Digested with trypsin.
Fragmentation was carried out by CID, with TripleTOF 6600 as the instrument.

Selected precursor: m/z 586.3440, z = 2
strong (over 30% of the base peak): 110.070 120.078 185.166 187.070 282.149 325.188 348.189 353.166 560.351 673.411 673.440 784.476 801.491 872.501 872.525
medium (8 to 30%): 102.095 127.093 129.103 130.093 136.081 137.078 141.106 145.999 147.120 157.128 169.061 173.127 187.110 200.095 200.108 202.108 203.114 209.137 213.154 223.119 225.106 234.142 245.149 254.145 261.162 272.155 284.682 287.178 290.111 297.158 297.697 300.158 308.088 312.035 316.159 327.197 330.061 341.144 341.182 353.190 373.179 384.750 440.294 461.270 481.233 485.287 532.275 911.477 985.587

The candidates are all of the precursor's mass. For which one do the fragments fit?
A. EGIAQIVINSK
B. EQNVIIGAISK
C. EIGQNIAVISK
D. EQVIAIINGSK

A
b and y ions that find a matching peak: 10 for A, 1 for B, 3 for C and 1 for D.

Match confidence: almost certain, 99%
Annotated peaks: 234.142: y(2), 348.189: y(3), 461.270: y(4), 560.351: y(5), 673.411: y(6), 801.491: y(7), 872.525: y(8), 985.587: y(9), 187.070: b(2), 300.158: b(3), 129.103: y(1)-H2O, 169.061: b(2)-H2O, 282.149: b(3)-H2O, 481.233: b(5)-H2O